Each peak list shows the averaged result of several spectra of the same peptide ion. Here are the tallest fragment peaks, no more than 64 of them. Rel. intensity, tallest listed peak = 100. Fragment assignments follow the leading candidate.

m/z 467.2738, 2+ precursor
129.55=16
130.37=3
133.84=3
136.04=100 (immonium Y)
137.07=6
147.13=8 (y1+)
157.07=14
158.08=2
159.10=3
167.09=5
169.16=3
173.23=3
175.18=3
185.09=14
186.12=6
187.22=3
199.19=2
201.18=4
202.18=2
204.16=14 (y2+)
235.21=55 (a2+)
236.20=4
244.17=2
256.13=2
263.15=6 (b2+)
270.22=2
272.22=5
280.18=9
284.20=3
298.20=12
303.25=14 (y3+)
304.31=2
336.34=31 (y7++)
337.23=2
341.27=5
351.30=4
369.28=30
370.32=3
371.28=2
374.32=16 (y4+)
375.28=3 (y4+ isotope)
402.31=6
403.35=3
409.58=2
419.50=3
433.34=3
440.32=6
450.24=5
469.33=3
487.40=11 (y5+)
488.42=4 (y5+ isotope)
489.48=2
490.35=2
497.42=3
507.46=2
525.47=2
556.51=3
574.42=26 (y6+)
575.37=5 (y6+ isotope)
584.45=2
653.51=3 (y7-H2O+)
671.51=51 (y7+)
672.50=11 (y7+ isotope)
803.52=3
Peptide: VYPSIAVGK, 0.99
From protein: Beta-fructofuranosidase, cell wall isozyme (P49174)

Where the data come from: Biological source: Zea mays. How were the ions fragmented? By HCD. Expect fragment mass errors of up to 0.5 m/z.